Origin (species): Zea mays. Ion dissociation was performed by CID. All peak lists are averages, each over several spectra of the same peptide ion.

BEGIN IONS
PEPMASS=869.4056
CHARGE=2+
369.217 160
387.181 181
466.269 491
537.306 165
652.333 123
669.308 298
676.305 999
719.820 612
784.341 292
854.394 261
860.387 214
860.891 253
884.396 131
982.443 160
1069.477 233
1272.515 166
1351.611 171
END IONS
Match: AVESPGQSQSDDAPPPR
Confidence in the match: 99%
Modifications: none | Monoisotopic mass: 1736.7966 Da | Share of listed intensity explained: 100% | Bonds covered: 10 of 16 | Protein: Pyruvate, phosphate dikinase regulatory protein, chloroplastic (PDRP1, Q195N6) | Protein positions: 42-58 | Taxon: Zea mays
Annotated peaks:
- 369.217: y3
- 387.181: b4
- 466.269: y4
- 537.306: y5
- 652.333: y6
- 669.308: b7
- 676.305: y13++
- 719.820: y14++
- 784.341: y15++
- 854.394: y8
- 860.387: parent-H2O++
- 860.891: parent-H2O++ iso1
- 884.396: b9
- 982.443: y9
- 1069.477: y10
- 1272.515: b13
- 1351.611: y13